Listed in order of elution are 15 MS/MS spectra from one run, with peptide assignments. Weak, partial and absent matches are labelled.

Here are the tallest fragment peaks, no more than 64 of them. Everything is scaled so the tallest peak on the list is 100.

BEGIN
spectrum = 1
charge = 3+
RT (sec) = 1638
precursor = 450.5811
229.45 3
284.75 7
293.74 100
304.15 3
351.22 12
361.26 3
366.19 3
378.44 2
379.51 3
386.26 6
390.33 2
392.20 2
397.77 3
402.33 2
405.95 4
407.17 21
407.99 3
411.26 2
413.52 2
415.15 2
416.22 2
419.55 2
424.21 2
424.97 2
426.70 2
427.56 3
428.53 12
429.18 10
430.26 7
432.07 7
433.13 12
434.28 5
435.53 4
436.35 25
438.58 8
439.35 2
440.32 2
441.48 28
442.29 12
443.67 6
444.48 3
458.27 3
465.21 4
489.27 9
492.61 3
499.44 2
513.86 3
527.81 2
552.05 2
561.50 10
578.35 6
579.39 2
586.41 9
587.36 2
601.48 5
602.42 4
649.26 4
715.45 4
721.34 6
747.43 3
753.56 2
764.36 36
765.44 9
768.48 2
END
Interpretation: (carb)-GQHVIADPSVRK
Confidence: very likely, 85%
Next best: none in contention
Theoretical neutral mass: 1348.7211 Da | Protein: Glycine--tRNA ligase beta subunit (glyS, P54381) | Order taken from the database: G1-Q2, V10-K12
Fragment ions:
| m/z | ion |
|---|---|
| 293.74 | y_5^2 |
| 351.22 | y_6^2 |
| 366.19 | b_3 |
| 402.33 | y_3 |
| 465.21 | b_4 |
| 489.27 | y_4 |
| 561.50 | y_10^2 |
| 578.35 | b_5 |
| 579.39 | b_5 13C |
| 586.41 | y_5 |
| 587.36 | y_5 13C |
| 649.26 | b_6 |
| 764.36 | b_7 |
| 765.44 | b_7 13C |

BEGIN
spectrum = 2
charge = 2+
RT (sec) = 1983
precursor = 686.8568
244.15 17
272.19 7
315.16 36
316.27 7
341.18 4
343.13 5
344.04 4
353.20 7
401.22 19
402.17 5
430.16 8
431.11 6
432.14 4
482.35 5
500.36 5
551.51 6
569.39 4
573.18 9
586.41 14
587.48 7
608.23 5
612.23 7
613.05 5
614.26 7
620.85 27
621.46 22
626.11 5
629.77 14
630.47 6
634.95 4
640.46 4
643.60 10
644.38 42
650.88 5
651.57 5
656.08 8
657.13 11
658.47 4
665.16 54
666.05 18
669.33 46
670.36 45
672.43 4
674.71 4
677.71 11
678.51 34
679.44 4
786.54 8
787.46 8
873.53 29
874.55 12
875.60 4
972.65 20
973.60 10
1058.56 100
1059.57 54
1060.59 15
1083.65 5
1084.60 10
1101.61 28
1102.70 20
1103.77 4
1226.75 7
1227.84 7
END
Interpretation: (cam)-TIEVSAERDPAK
Confidence: likely, 75%
Next best: none in contention
Fragment ions:
| m/z | ion |
|---|---|
| 244.15 | a_2 |
| 272.19 | b_2 |
| 315.16 | y_3 |
| 401.22 | b_3 |
| 402.17 | b_3 13C |
| 430.16 | y_4 |
| 482.35 | b_4-18 |
| 500.36 | b_4 |
| 551.51 | y_10^2 |
| 586.41 | y_5 |
| 630.47 | a_6 |
| 640.46 | b_6-18 |
| 658.47 | b_6 |
| 677.71 | p-18^2 |
| 786.54 | y_7 |
| 787.46 | b_7 |
| 873.53 | y_8 |
| 874.55 | y_8 13C |
| 972.65 | y_9 |
| 973.60 | y_9 13C |
| 1058.56 | b_9 |
| 1059.57 | b_9 13C |
| 1083.65 | y_10-18 |
| 1084.60 | y_10-17 |
| 1101.61 | y_10 |
| 1102.70 | y_10 13C |
| 1226.75 | b_11 |

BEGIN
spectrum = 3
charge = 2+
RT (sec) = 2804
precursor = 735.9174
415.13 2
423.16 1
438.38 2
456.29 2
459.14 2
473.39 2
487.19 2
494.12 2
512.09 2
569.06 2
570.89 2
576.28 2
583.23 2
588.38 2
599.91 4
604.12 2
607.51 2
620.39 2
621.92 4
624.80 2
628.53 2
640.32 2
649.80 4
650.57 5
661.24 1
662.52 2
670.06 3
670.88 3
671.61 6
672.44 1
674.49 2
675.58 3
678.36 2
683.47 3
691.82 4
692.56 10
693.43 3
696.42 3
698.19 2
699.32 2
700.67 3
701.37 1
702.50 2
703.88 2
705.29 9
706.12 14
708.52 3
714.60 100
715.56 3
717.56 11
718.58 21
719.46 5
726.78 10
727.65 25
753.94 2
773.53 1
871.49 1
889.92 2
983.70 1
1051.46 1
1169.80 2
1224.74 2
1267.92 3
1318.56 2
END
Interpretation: (carb)-VIQELKEREVGK
Confidence: long shot, 25%
Next best: VIQELK(carb)EREVGK (long shot, 10%)
Positional isomers that this scan does not fully resolve.
Fragment ions under the best match:
| m/z | ion |
|---|---|
| 588.38 | y_5 |
| 717.56 | y_6 |
| 726.78 | p-18^2 |

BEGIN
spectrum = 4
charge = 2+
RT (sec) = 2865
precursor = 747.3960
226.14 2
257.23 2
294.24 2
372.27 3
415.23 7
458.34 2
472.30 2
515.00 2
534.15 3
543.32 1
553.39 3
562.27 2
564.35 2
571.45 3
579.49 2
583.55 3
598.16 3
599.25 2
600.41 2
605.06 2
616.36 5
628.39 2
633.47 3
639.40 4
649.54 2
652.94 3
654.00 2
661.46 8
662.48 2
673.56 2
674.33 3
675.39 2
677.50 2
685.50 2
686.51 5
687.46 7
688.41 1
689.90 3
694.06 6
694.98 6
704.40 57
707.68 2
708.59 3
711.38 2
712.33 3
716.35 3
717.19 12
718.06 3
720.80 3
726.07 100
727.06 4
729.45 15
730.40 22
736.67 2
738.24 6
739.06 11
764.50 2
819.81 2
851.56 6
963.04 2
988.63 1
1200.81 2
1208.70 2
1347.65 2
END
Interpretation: (carb)-TAIWKSGQREFK
Confidence: likely, 80%
Next best: TAIWK(carb)SGQREFK (long shot, 10%)
Positional isomers that this scan does not fully resolve.
Protein: Dihydrolipoyl dehydrogenase (acoL, O34324)
Fragment ions under the best match:
| m/z | ion |
|---|---|
| 294.24 | y_2 |
| 562.27 | y_4-17 |
| 583.55 | y_9^2 |
| 712.33 | b_6-18 |
| 730.40 | b_6 |
| 851.56 | y_7 |
| 1200.81 | b_10 |
| 1347.65 | b_11 |

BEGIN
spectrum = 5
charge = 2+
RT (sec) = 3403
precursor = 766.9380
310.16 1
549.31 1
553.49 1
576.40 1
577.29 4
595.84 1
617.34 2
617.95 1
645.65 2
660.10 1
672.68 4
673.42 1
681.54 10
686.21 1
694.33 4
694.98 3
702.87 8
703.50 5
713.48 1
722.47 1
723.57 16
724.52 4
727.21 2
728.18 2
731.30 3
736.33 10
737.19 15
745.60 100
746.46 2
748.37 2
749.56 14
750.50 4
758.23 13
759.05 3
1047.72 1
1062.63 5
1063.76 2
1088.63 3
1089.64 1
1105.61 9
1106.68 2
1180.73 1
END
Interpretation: VTVKPEVKLGEYK(carb)
Confidence: long shot, 25%
Next best: (carb)-VTVKPEVKLGEYK (long shot, 10%)
Positional isomers that this scan does not fully resolve.
Fragment ions under the best match:
| m/z | ion |
|---|---|
| 736.33 | b_7-17 |
| 758.23 | p-18^2 |
| 1088.63 | y_9-17 |
| 1089.64 | y_9-17 13C |
| 1105.61 | y_9 |
| 1106.68 | y_9 13C |
| 1180.73 | b_11 |

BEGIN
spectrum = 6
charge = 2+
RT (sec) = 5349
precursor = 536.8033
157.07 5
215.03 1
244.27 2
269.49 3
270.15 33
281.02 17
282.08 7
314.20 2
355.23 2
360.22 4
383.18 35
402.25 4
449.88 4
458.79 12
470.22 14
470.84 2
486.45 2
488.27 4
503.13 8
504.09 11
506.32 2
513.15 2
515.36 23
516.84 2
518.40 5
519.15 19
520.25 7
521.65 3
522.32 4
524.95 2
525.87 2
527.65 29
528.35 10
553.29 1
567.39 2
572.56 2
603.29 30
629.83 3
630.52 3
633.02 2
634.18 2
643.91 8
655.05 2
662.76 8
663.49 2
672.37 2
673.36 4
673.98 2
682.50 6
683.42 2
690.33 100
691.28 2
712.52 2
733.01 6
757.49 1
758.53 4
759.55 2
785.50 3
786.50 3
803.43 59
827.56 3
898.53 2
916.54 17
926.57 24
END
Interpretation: (carb)-IILSDQNVK
Confidence: very likely, 85%
Next best: none in contention
Theoretical neutral mass: 1071.5924 Da | Protein: Succinate--CoA ligase [ADP-forming] subunit beta (sucC, P80886) | Order taken from the database: N7-V8
Fragment ions:
| m/z | ion |
|---|---|
| 157.07 | b_1 |
| 270.15 | b_2 |
| 360.22 | y_3 |
| 383.18 | b_3 |
| 402.25 | y_7^2 |
| 458.79 | y_8^2 |
| 470.22 | b_4 |
| 488.27 | y_4 |
| 527.65 | p-18^2 |
| 603.29 | y_5 |
| 672.37 | y_6-18 |
| 673.36 | y_6-17 |
| 690.33 | y_6 |
| 691.28 | y_6 13C |
| 803.43 | y_7 |
| 916.54 | y_8 |
| 926.57 | b_8 |

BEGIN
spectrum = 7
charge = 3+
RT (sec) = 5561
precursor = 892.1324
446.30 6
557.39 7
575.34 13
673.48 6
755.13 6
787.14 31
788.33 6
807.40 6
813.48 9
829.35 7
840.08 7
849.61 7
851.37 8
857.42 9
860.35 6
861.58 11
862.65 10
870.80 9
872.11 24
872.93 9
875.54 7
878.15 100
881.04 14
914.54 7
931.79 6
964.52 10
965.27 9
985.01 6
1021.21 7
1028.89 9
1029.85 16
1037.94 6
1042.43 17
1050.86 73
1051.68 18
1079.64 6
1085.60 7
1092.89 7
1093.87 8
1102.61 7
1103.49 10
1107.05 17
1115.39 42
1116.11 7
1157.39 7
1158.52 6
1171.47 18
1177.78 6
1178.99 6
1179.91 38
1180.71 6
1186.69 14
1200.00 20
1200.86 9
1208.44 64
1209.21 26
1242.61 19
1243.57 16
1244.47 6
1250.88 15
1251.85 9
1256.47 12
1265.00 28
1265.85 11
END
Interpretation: (carb)-QSSVRVLTPYRLEQLNGDEEGIK
Confidence: likely, 75%
Next best: none in contention
Fragment ions:
| m/z | ion |
|---|---|
| 446.30 | y_4 |
| 557.39 | y_5-18 |
| 575.34 | y_5 |
| 787.14 | b_13^2 |
| 813.48 | b_7 |
| 851.37 | b_14^2 |
| 861.58 | y_8 |
| 872.11 | y_15-18^2 |
| 881.04 | y_15^2 |
| 914.54 | b_8 |
| 931.79 | y_16^2 |
| 964.52 | b_16^2 |
| 1050.86 | b_18^2 |
| 1085.60 | y_10-17 |
| 1102.61 | y_10 |
| 1115.39 | b_19^2 or y_19^2 |
| 1179.91 | b_20^2 |
| 1208.44 | b_21^2 or y_21^2 |
| 1265.00 | b_22^2 |

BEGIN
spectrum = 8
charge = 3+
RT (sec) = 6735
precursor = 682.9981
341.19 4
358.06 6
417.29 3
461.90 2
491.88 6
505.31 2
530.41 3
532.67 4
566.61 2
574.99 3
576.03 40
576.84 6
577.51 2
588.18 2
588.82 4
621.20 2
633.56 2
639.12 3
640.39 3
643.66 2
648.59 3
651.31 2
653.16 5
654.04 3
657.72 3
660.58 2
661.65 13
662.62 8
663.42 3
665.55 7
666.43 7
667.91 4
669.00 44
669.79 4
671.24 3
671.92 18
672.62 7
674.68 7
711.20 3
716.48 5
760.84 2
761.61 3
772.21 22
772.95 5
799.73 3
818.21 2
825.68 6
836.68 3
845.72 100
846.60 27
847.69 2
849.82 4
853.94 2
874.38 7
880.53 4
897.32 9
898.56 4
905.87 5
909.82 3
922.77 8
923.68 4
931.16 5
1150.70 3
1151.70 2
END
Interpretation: (carb)-WKFYNDPAHEWILER
Confidence: likely, 70%
Next best: WK(carb)FYNDPAHEWILER (long shot, 15%)
Positional isomers that this scan does not fully resolve.
Protein: 5-deoxy-glucuronate isomerase (iolB, P42413)
Fragment ions under the best match:
| m/z | ion |
|---|---|
| 358.06 | b_2 |
| 417.29 | y_3 |
| 491.88 | y_7^2 |
| 505.31 | b_3 |
| 530.41 | y_4 |
| 576.03 | y_9^2 |
| 716.48 | y_5 |
| 772.21 | y_12^2 |
| 845.72 | y_13^2 |
| 897.32 | b_6 |

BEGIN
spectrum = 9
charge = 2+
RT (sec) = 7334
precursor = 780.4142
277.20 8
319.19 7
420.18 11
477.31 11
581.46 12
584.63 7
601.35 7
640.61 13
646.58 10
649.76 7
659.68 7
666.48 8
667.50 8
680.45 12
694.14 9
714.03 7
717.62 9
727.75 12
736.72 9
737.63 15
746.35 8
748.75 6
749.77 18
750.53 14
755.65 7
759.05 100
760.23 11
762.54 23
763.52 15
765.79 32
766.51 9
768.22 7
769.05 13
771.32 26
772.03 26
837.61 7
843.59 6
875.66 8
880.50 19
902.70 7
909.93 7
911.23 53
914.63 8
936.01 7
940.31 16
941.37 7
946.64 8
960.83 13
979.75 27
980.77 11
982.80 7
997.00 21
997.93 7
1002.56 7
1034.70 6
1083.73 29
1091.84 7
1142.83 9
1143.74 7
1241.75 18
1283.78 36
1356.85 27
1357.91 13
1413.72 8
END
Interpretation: (carb)-YGRLLAYVYVDGK
Confidence: toss-up, 60%
Next best: none in contention
Fragment ions:
| m/z | ion |
|---|---|
| 319.19 | y_3 |
| 420.18 | b_3 |
| 581.46 | y_5 |
| 646.58 | b_5 |
| 680.45 | y_6 |
| 717.62 | b_6 |
| 771.32 | p-18^2 |
| 843.59 | y_7 |
| 880.50 | b_7 |
| 914.63 | y_8 |
| 979.75 | b_8 |
| 980.77 | b_8 13C |
| 1142.83 | b_9 |
| 1143.74 | b_9 13C |
| 1241.75 | b_10 |
| 1356.85 | b_11 |
| 1357.91 | b_11 13C |
| 1413.72 | b_12 |

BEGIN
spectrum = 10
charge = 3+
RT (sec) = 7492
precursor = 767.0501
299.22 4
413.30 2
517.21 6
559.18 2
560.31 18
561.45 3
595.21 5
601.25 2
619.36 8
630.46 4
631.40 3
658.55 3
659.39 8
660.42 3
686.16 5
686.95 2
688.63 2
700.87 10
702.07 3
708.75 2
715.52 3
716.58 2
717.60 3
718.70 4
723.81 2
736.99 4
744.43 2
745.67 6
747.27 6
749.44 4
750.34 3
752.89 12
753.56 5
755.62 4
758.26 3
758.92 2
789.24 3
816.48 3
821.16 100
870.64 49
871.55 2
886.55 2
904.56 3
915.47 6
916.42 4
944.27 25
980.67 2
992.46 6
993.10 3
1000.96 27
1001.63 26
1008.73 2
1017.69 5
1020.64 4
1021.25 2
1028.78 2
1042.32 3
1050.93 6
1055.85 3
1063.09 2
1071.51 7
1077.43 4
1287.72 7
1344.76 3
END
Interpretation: (carb)-GVVNFVPGSGAEVGDYLVDHPK
Confidence: toss-up, 40%
Next best: none in contention
Fragment ions:
| m/z | ion |
|---|---|
| 299.22 | b_3 |
| 413.30 | b_4 |
| 560.31 | b_5 |
| 561.45 | b_5 13C |
| 595.21 | y_5 |
| 659.39 | b_6 |
| 660.42 | b_6 13C |
| 821.16 | y_16^2 |
| 870.64 | y_17^2 |
| 944.27 | y_18^2 |
| 1000.96 | y_19^2 |

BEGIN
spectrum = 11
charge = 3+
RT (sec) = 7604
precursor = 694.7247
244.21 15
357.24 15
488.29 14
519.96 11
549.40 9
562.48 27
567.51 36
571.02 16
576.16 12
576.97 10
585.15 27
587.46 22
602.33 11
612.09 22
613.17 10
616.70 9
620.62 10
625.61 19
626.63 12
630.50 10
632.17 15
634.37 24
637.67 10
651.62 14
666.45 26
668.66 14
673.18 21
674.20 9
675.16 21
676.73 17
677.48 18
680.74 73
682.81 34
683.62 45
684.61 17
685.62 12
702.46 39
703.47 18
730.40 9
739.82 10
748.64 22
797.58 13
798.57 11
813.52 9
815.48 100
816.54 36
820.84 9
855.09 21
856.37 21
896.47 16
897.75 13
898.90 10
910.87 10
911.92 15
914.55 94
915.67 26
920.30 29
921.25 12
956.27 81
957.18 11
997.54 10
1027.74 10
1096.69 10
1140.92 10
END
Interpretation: (carb)-KAETEKPDLIVLDVMLPK
Confidence: toss-up, 55%
Next best: K(carb)AETEKPDLIVLDVMLPK (long shot, 30%)
Positional isomers that this scan does not fully resolve.
Protein: Alkaline phosphatase synthesis transcriptional regulatory protein PhoP (phoP, P13792)
Fragment ions under the best match:
| m/z | ion |
|---|---|
| 244.21 | y_2 |
| 357.24 | y_3 |
| 488.29 | y_4 |
| 571.02 | y_10^2 |
| 585.15 | b_10^2 or b_5-17 |
| 587.46 | y_5 |
| 602.33 | b_5 |
| 634.37 | b_11^2 |
| 702.46 | y_6 |
| 703.47 | y_6 13C |
| 730.40 | b_6 |
| 748.64 | b_13^2 |
| 815.48 | y_7 |
| 816.54 | y_7 13C |
| 856.37 | y_15^2 |
| 914.55 | y_8 |
| 915.67 | y_8 13C |
| 920.30 | b_16^2 |
| 956.27 | y_17^2 |
| 1027.74 | y_9 |
| 1140.92 | y_10 |

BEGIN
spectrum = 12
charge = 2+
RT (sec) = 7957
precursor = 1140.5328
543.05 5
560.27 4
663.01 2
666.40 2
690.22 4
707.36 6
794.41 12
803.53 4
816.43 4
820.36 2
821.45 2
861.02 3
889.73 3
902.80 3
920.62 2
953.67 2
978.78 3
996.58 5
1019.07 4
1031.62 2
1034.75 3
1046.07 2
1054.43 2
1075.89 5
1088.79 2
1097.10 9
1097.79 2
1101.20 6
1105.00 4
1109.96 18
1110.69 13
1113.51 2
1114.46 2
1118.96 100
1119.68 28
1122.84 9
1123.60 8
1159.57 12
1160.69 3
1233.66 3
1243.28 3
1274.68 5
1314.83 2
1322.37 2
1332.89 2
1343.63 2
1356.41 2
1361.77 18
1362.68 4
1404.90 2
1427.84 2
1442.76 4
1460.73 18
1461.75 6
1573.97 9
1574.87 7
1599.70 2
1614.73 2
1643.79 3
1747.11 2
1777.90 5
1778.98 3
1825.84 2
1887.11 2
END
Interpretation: (carb)-SLMQGFIVSDYSDRFSEGAK
Confidence: likely, 75%
Next best: none in contention
Fragment ions:
| m/z | ion |
|---|---|
| 560.27 | b_5 |
| 690.22 | b_6-17 |
| 707.36 | b_6 |
| 794.41 | y_7 |
| 803.53 | b_7-17 |
| 820.36 | b_7 |
| 861.02 | y_15^2 |
| 889.73 | y_16^2 |
| 953.67 | y_17^2 |
| 996.58 | y_9 |
| 1019.07 | y_18^2 |
| 1159.57 | y_10 |
| 1160.69 | y_10 13C |
| 1274.68 | y_11 |
| 1343.63 | y_12-18 |
| 1361.77 | y_12 |
| 1362.68 | y_12 13C |
| 1442.76 | y_13-18 |
| 1460.73 | y_13 |
| 1461.75 | y_13 13C |
| 1573.97 | y_14 |
| 1574.87 | y_14 13C |
| 1777.90 | y_16 |
| 1778.98 | y_16 13C |

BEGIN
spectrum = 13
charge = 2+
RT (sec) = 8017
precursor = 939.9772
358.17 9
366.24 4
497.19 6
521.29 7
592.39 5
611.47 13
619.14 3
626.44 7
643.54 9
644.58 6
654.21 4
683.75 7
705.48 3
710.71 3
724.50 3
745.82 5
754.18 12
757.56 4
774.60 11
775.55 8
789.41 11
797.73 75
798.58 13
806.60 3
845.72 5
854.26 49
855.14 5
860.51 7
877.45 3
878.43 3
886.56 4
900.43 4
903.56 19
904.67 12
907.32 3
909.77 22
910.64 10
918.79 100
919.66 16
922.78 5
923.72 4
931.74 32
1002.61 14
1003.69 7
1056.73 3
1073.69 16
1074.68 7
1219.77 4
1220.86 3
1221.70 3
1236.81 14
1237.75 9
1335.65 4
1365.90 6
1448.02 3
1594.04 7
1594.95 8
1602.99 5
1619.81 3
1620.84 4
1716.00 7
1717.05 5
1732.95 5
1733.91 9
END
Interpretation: (carb)-ELPMEYAVEMNRLIK
Confidence: very likely, 85%
Next best: none in contention
Theoretical neutral mass: 1877.9379 Da | Protein: Iron-sulfur cluster assembly protein SufB (sufB, O32162) | Order taken from the database: P3-M4, N11-R12
Fragment ions:
| m/z | ion |
|---|---|
| 366.24 | b_3-17 |
| 619.14 | y_10^2 |
| 643.54 | y_5 |
| 754.18 | b_12^2 |
| 757.56 | y_6-17 |
| 774.60 | y_6 |
| 789.41 | b_6-17 |
| 797.73 | y_13^2 |
| 806.60 | b_6 |
| 854.26 | y_14^2 |
| 860.51 | b_7-17 |
| 877.45 | b_7 |
| 886.56 | y_7-17 |
| 903.56 | y_7 |
| 904.67 | y_7 13C |
| 1002.61 | y_8 |
| 1003.69 | y_8 13C |
| 1056.73 | y_9-17 |
| 1073.69 | y_9 |
| 1074.68 | y_9 13C |
| 1219.77 | y_10-17 |
| 1220.86 | y_10-17 13C |
| 1236.81 | y_10 |
| 1237.75 | y_10 13C |
| 1365.90 | y_11 |
| 1594.04 | y_13 |
| 1594.95 | y_13 13C |
| 1619.81 | b_13 |
| 1716.00 | b_14-17 |
| 1717.05 | b_14-17 13C |
| 1732.95 | b_14 |

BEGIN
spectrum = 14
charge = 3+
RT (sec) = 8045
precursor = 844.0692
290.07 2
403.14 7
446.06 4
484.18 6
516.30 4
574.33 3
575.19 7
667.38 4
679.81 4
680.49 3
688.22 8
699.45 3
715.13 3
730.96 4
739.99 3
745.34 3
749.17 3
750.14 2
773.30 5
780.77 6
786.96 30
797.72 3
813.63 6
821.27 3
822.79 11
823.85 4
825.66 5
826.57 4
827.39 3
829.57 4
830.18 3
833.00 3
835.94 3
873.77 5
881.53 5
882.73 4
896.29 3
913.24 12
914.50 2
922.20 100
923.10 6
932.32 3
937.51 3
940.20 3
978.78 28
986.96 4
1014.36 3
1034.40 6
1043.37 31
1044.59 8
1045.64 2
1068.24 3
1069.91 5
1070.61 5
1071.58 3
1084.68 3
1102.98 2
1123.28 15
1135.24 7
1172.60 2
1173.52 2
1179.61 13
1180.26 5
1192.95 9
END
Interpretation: (carb)-ELC(cam)ELPSNWRSAYTLDEYLK
Confidence: very likely, 90%
Next best: none in contention
Theoretical neutral mass: 2529.1846 Da | Protein: Carbamoyl phosphate synthase pyrimidine-specific small chain (pyrAA, P25993) | Order taken from the database: P6-S7, N8-W9, R10-Y13, T14-L15, D16-L19
Fragment ions:
| m/z | ion |
|---|---|
| 575.19 | b_4 |
| 667.38 | y_5 |
| 688.22 | b_5 |
| 786.96 | y_19^3 |
| 830.18 | y_13^2 |
| 881.53 | y_7 |
| 913.24 | y_15-18^2 |
| 922.20 | y_15^2 |
| 978.78 | y_16^2 |
| 1043.37 | y_17^2 |
| 1123.28 | y_18^2 |
| 1172.60 | b_9 |
| 1179.61 | y_19^2 |
| 1192.95 | b_19^2 |

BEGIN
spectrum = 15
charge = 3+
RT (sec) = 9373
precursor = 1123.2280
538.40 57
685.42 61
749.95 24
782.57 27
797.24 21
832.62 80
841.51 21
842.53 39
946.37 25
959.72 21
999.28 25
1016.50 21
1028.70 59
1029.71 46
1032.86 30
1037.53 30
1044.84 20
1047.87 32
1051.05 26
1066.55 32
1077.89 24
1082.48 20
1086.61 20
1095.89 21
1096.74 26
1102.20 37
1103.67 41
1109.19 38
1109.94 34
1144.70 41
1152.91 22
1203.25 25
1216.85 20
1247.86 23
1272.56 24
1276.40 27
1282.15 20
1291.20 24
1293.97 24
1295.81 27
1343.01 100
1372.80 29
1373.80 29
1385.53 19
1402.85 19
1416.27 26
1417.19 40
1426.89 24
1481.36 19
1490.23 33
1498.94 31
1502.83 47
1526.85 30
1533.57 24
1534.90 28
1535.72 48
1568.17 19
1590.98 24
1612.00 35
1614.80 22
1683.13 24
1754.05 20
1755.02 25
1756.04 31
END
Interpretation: TVVPSNPYDAK(carb)GLLLAAIEDNDPVFFFEDK
Confidence: long shot, 15%
Next best: (carb)-TVVPSNPYDAKGLLLAAIEDNDPVFFFEDK (long shot, 10%)
Positional isomers that this scan does not fully resolve.
Fragment ions under the best match:
| m/z | ion |
|---|---|
| 538.40 | y_4 |
| 685.42 | y_5 |
| 749.95 | b_14^2 |
| 832.62 | y_6 |
| 841.51 | b_8-17 |
| 1028.70 | y_8 |
| 1029.71 | y_8 13C |
| 1372.80 | y_11 |
| 1373.80 | y_11 13C |
| 1498.94 | b_14 |
| 1534.90 | y_27^2 |
| 1612.00 | b_15 |
| 1614.80 | y_13 |
| 1683.13 | b_16 |
| 1754.05 | b_17 |
| 1755.02 | b_17 13C |

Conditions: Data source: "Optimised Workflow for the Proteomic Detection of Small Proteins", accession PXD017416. The analysed material came from Bacillus subtilis subsp. subtilis str. 168. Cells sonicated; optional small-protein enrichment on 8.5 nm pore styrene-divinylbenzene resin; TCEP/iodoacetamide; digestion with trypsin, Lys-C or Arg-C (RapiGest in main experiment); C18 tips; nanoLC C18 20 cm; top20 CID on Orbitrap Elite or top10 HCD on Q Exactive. The sample: strain: 168 trp+; material: cells; extract: Lys-C digest; method: LTQ Orbitrap Elite, CID. The protein sample was treated with trypsin for digestion. Precursors were fragmented using CID. Fragment masses are of low resolution, good to about 0.5 m/z.